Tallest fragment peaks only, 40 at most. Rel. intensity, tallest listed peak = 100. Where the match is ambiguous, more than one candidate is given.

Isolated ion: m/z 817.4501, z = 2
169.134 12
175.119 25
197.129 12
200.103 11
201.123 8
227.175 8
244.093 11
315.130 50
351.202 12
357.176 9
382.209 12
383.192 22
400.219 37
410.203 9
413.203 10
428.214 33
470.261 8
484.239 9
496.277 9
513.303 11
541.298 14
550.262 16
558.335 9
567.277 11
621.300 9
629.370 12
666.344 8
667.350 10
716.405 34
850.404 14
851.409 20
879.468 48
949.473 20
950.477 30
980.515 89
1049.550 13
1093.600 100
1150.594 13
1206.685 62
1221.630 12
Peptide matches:
- AGADIILTYSALQAAR	0.99
Theoretical neutral mass: 1632.8835 Da
Mass error: +1.3 ppm
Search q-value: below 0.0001
Precursor neutral mass: 1632.886 Da
Fragment matches:
175.12	y1
200.10	b3
227.18	int. II
244.09	int. GAD
315.13	b4
357.18	int. GADI
400.22	a5
410.20	b5-H2O
428.21	b5
513.30	a6
541.30	b6
558.34	y5
629.37	y6
716.41	y7
879.47	y8
980.52	y9
1093.60	y10
1206.69	y11

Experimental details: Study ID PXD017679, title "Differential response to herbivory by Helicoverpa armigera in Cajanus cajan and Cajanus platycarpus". Sample origin: Cajanus cajan. Sample conditions: material: leaf. The digestion used trypsin. Tandem mass spectra were obtained on Q Exactive HF.